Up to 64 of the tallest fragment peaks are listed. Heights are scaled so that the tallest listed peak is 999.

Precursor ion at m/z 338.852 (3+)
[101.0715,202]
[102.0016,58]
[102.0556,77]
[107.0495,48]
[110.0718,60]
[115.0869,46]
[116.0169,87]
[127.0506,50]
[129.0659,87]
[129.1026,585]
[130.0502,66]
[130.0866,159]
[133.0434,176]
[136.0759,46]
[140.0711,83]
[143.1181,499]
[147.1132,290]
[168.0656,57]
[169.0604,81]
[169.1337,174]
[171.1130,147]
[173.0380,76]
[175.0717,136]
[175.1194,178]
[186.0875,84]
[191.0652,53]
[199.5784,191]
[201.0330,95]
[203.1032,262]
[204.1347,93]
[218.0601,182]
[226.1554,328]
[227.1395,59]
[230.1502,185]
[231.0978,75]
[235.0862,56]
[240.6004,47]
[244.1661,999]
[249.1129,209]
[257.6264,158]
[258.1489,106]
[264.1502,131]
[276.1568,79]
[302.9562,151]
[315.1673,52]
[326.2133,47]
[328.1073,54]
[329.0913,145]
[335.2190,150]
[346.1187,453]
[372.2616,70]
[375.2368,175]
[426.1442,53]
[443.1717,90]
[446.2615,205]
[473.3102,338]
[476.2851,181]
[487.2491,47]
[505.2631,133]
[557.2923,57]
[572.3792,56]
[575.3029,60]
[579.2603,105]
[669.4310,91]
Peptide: C[+57.0215]GQPVTKPK, probability 0.99
Chemical formula: C43H75N13O13S | Theoretical neutral mass: 1013.5328 Da | Intensity explained: 47% | Bond coverage: 7 of 8 | Protein: Plasminogen (plg, A0A1S3S8H0) | Protein positions: 561-569 | Taxon: Salmo salar | Residues whose order the peaks leave open: C1-G2
Peak annotations: y2 = 244.1661, y1-H2O = 129.1026, b3 = 346.1187, y4 = 473.3102, y2-H2O = 226.1554, y1 = 147.1132, immonium Q = 101.0715, b2 = 218.0601, a1 = 133.0434, y1-NH3 = 130.0866, y6++ = 335.2190, b3-NH3 = 329.0913, y6 = 669.4310, b4 = 443.1717, y3 = 372.2616, y2-NH3 = 227.1395, y5 = 572.3792, b3-H2O = 328.1073, b4-NH3 = 426.1442, y6-H2O++ = 326.2133

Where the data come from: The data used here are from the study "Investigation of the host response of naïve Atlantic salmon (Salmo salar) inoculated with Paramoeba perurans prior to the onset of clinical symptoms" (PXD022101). The sample under study is from Salmo salar. The digestion used trypsin. Mass spectrometer: Q Exactive. Fragmentation method: HCD.